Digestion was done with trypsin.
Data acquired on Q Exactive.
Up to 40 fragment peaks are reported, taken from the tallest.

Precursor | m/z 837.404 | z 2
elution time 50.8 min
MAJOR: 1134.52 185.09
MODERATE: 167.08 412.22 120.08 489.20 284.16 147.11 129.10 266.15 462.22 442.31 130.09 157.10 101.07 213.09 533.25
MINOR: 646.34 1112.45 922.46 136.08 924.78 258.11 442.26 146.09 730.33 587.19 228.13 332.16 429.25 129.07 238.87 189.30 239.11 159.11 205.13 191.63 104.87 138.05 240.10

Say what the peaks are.
101.07 Imm-Q
120.08 Imm-F
129.10 y1-H2O
130.09 y1-NH3
147.11 y1
157.10 a2
167.08 b2-H2O
185.09 b2
213.09 PD internal
228.13 VQ internal
258.11 ADA internal
266.15 b3-H2O
284.16 b3
412.22 b4
462.22 y4
489.20 PDFE internal
533.25 y5
646.34 y6
1134.52 y10

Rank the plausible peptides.
PSVQQPDFEIADAEK
Chance of being right: 0.99

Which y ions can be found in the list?
y1, y4, y5, y6 and y10.

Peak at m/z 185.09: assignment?
It is b2 at m/z 185.09: the first 2 residues (PS), charge 1+.

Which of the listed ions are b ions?
b2, b3 and b4.

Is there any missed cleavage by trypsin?
Zero missed sites.